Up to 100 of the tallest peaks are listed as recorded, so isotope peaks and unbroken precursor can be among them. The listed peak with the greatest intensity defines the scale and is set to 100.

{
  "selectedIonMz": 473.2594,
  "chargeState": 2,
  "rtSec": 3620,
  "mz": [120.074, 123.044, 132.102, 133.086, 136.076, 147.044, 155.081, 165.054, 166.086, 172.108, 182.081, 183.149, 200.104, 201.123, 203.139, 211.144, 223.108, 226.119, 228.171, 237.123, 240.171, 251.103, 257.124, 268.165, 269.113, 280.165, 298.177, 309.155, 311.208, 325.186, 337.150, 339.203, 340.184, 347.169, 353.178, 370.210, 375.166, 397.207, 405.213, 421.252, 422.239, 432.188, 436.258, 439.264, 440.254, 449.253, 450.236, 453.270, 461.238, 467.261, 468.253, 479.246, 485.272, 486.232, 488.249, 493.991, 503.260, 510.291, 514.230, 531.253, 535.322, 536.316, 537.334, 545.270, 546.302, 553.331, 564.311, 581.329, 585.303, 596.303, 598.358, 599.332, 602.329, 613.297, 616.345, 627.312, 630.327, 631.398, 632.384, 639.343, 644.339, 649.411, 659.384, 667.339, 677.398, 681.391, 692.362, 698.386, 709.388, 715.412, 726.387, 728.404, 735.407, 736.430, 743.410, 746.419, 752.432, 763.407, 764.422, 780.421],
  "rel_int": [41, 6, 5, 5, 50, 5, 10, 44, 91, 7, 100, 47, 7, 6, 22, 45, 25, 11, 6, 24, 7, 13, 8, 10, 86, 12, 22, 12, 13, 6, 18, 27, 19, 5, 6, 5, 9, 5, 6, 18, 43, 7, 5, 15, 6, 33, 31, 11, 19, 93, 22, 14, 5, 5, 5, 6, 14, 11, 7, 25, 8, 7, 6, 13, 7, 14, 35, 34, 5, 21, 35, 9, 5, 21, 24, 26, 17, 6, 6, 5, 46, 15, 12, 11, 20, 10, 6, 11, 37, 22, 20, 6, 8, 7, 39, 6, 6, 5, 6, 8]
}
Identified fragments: 182.081 y1 | 269.113 y2 | 479.246 y4 | 200.104 b2 | 257.124 b3 | 467.261 b5 | 564.311 b6 | 677.398 b7 | 764.422 b8 | 251.103 y2-H2O | 461.238 y4-H2O | 728.404 y7-H2O | 337.150 b4-NH3 | 449.253 b5-H2O | 450.236 b5-NH3 | 546.302 b6-H2O | 659.384 b7-H2O | 172.108 a2 | 439.264 a5 | 536.316 a6 | 736.430 a8 | 226.119 internal AGP | 268.165 internal GPL | 280.165 internal PLS-H2O | 298.177 internal PLS | 339.203 internal AGPL | 136.076 imm Y
Possible peptides:
- QAGPLPLSY | very strong, 99%
Modified residues: none | Molecular formula: C44H68N10O13 | Calculated mass: 944.4967 Da | Precursor error: +7.9 ppm | Matched intensity: 37% | Backbone bonds with an ion: 6 of 8 | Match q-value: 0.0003 | Protein's organism: Homo sapiens | Observed mass: 944.504 Da

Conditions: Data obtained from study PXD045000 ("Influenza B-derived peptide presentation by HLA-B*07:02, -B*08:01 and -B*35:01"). Source organism: Homo sapiens. Peptides analyzed as is, no protease digest. These spectra were measured on Q Exactive.